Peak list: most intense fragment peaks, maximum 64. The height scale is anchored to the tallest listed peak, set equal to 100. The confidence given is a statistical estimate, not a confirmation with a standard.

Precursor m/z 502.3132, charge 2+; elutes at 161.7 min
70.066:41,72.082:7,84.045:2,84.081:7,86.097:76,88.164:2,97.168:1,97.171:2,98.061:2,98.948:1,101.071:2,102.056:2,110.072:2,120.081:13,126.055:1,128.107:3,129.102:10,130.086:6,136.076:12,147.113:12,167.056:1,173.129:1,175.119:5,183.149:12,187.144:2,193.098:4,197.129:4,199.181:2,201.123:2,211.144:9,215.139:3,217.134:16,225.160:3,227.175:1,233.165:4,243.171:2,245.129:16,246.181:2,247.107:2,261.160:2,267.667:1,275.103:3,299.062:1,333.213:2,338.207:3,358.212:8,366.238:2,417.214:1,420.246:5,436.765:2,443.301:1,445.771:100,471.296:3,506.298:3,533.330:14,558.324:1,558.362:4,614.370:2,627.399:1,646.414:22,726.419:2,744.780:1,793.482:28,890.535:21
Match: IPFLLSSVK
Match probability: 99%
Modifications: none; Molecular formula: C49H82N10O12; Precursor mass error: +0.5 ppm; Share of listed intensity explained: 84%; Backbone bonds with an ion: 8 of 8; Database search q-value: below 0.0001; Stretches of unproven order: none
Fragment annotation:
147.113  y1
246.181  y2
333.213  y3
420.246  y4
533.330  y5
646.414  y6
793.482  y7
890.535  y8
445.771  y8²⁺
211.144  b2
358.212  b3
471.296  b4
129.102  y1-H2O
130.086  y1-NH3
436.765  y8-H2O²⁺
183.149  a2
443.301  a4
173.129  internal LS-CO
199.181  internal LL-CO
201.123  internal LS
217.134  internal PF-CO
227.175  internal LL
233.165  internal FL-CO
245.129  internal PF
261.160  internal FL
70.066  imm(P)
72.082  imm(V)
84.081  imm(K-NH3)
86.097  imm(L/I)
120.081  imm(F)

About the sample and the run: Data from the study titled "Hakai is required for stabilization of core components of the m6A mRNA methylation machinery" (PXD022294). The sample is from Drosophila melanogaster. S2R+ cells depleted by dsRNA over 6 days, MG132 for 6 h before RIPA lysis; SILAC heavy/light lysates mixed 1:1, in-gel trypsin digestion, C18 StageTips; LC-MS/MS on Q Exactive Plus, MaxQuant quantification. Sample details: strain: S2R+; material: cells; genotype: control knockdown (lacZ dsRNA). The proteins underwent trypsin digestion. Tandem mass spectra were obtained on Q Exactive Plus by means of HCD fragmentation.